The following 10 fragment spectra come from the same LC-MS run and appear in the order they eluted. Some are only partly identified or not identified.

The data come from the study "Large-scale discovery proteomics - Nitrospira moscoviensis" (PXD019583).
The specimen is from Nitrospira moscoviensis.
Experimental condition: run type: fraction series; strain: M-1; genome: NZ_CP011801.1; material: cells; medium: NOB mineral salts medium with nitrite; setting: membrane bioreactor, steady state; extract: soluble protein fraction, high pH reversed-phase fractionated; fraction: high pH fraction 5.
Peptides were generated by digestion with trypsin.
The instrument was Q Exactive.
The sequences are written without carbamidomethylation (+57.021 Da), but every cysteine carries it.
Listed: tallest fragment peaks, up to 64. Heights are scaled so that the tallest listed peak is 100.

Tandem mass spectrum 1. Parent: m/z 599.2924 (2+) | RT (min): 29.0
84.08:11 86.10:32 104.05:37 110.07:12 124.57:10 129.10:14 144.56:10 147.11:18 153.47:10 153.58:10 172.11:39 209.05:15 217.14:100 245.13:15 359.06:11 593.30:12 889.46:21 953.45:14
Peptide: MLTEQM(ox)TSLK
Assignment confidence: tentative
Assignments:
* 217.14 = a2
* 104.05 = imm. M
* 86.10 = imm. L/I
* 147.11 = y1
* 245.13 = b2
* 129.10 = y1-H2O
* 953.45 = y8
* 84.08 = imm. K-NH3

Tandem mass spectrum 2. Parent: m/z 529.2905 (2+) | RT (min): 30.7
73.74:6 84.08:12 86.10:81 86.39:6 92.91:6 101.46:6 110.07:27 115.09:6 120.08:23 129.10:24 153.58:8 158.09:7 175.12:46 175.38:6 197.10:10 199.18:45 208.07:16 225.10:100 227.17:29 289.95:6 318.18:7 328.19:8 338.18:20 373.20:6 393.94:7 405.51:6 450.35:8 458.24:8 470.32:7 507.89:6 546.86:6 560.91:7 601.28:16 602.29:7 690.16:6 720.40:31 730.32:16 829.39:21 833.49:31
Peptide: SHLFVVAER
Assignment confidence: fairly confident
Calculated mass: 1056.5716 Da | Backbone bonds with an ion: 3 of 8 | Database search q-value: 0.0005 | Species: Nitrospira moscoviensis
Assignments:
* 225.10 = b2
* 86.10 = imm. L/I
* 175.12 = y1
* 833.49 = y7
* 720.40 = y6
* 110.07 = imm. H
* 120.08 = imm. F
* 338.18 = b3
* 197.10 = a2
* 158.09 = y1-NH3

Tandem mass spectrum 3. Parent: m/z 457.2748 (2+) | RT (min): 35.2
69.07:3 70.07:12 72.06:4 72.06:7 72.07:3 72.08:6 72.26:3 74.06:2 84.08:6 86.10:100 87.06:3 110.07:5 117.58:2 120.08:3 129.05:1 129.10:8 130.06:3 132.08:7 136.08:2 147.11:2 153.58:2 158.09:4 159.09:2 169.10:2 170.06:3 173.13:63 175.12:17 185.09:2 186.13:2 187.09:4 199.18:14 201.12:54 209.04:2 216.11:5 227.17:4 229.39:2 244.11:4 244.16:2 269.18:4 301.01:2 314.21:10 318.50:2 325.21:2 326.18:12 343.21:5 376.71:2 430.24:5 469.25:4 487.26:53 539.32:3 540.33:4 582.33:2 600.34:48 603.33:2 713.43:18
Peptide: SLILGSPAR
Assignment confidence: confident
Calculated mass: 912.5393 Da | Backbone bonds with an ion: 6 of 8 | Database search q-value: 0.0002 | Species: Nitrospira moscoviensis
Assignments:
* 86.10 = imm. L/I
* 173.13 = a2
* 201.12 = b2
* 487.26 = y5
* 600.34 = y6
* 713.43 = y7
* 175.12 = y1
* 199.18 = internal-LI-CO
* 70.07 = imm. P
* 326.18 = y3-NH3
* 314.21 = b3
* 343.21 = y3
* 430.24 = y4
* 227.17 = internal-LI
* 469.25 = y5-H2O
* 158.09 = y1-NH3
* 169.10 = internal-PA
* 185.09 = internal-SP

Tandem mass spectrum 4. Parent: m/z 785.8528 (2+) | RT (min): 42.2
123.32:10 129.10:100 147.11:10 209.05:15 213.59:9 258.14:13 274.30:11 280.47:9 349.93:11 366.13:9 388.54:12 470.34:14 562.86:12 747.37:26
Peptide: FKDCLCPTCLEK
Assignment confidence: tentative
Assignments:
* 129.10 = y1-H2O
* 747.37 = y6
* 258.14 = y2-H2O
* 147.11 = y1

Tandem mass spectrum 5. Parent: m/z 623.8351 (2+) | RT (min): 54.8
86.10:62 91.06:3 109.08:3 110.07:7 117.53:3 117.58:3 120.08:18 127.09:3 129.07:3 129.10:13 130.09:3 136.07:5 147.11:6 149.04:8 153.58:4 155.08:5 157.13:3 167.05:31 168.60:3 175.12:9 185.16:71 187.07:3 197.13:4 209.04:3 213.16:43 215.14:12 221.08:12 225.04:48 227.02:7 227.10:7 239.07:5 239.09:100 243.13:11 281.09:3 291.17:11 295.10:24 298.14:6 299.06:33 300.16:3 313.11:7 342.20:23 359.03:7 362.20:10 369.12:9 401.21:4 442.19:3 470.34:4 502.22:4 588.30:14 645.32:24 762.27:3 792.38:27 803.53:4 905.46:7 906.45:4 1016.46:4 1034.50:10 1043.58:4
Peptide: VIEIFGPEASGK
Assignment confidence: confident
Calculated mass: 1245.6605 Da | Backbone bonds with an ion: 8 of 11 | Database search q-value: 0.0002 | Species: Nitrospira moscoviensis
Assignments:
* 185.16 = a2
* 86.10 = imm. L/I
* 213.16 = b2
* 792.38 = y8
* 645.32 = y7
* 342.20 = b3
* 120.08 = imm. F
* 588.30 = y6
* 129.10 = y1-H2O
* 215.14 = internal-IE-CO
* 243.13 = internal-IE
* 291.17 = y3
* 1034.50 = y10
* 362.20 = y4
* 227.10 = internal-PE
* 905.46 = y9
* 147.11 = y1
* 298.14 = internal-PEA
* 155.08 = internal-GP
* 130.09 = y1-NH3
* 442.19 = internal-PEASG
* 127.09 = internal-GP-CO

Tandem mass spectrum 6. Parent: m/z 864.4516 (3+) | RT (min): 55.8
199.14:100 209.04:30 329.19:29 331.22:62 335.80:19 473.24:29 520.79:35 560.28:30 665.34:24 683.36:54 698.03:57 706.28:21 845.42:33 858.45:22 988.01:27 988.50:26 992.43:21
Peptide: VVVSDVPGTTRDPIDSLVTHGDRR
Assignment confidence: tentative
Assignments:
* 199.14 = b2
* 331.22 = y2
* 683.36 = y12++
* 520.79 = y9++
* 988.01 = y18-H2O++
* 988.50 = y18-NH3++
* 858.45 = parent-H2O+++

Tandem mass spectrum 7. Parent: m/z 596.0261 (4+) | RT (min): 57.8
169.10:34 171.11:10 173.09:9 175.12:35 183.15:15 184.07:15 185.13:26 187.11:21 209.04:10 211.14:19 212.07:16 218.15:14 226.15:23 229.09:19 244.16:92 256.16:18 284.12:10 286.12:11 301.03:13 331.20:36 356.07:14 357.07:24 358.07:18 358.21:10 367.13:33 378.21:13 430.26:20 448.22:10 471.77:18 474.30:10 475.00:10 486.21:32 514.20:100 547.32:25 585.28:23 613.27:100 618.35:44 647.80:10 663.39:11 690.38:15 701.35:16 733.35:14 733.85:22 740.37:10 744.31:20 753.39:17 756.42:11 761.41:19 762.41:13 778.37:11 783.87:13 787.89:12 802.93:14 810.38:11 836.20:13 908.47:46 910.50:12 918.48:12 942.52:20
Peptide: HGGDFVMATPDRIEYM(ox)DVSPK
Assignment confidence: fairly confident
Calculated mass: 2380.0828 Da | Backbone bonds with an ion: 9 of 20 | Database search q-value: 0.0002 | Species: Nitrospira moscoviensis
Assignments:
* 514.20 = b5
* 613.27 = b6
* 244.16 = y2
* 331.20 = y3
* 367.13 = b4
* 486.21 = a5
* 226.15 = y2-H2O
* 585.28 = a6
* 733.85 = y12++ isotope
* 430.26 = y4
* 744.31 = b7
* 701.35 = y12-CH4SO++
* 184.07 = b4++
* 733.35 = y12++
* 783.87 = y13++
* 810.38 = y14-H2O++

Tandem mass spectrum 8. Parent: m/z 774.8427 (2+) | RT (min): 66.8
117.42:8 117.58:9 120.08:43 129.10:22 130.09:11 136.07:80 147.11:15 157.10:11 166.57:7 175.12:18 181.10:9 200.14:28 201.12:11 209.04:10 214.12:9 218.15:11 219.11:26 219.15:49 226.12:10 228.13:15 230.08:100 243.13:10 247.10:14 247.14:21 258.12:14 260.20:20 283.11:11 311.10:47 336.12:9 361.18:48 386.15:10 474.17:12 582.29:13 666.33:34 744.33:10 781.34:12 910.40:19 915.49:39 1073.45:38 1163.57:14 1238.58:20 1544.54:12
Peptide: YM(ox)YCPQGMLELK
Assignment confidence: fairly confident
Calculated mass: 1547.6822 Da | Backbone bonds with an ion: 5 of 11 | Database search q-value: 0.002 | Species: Nitrospira moscoviensis
Assignments:
* 136.07 = imm. Y
* 311.10 = b2
* 915.49 = y8
* 129.10 = y1-H2O
* 260.20 = y2
* 1238.58 = y10
* 147.11 = y1
* 247.10 = b2-CH4SO
* 474.17 = b3
* 283.11 = a2
* 130.09 = y1-NH3
* 386.15 = internal-CPQ

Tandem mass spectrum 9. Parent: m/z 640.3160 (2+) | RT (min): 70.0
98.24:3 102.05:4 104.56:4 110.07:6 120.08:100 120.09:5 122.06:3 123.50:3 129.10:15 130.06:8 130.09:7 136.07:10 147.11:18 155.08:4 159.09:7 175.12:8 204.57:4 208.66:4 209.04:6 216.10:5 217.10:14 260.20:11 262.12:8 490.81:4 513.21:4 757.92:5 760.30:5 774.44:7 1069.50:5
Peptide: FNDEWNTILK
Assignment confidence: fairly confident
Calculated mass: 1278.6245 Da | Backbone bonds with an ion: 4 of 9 | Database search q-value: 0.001 | Species: Nitrospira moscoviensis
Assignments:
* 120.08 = imm. F
* 147.11 = y1
* 129.10 = y1-H2O
* 260.20 = y2
* 262.12 = b2
* 159.09 = imm. W
* 130.09 = y1-NH3
* 774.44 = y6
* 216.10 = internal-NT
* 102.05 = imm. E

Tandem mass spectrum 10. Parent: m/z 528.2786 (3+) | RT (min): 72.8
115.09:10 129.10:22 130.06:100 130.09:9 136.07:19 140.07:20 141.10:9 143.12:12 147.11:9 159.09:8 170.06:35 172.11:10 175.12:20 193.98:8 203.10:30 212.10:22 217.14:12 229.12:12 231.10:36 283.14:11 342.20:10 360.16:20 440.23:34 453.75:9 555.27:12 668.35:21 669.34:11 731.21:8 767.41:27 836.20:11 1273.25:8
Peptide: TEMLDLIVIDGHAR
Assignment confidence: confident
Calculated mass: 1581.8185 Da | Backbone bonds with an ion: 7 of 13 | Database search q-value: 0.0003 | Species: Nitrospira moscoviensis
Assignments:
* 231.10 = b2
* 440.23 = y4
* 203.10 = a2
* 767.41 = y7
* 668.35 = y6
* 360.16 = internal-MLD
* 175.12 = y1
* 555.27 = y5
* 669.34 = b12++
* 342.20 = internal-LDL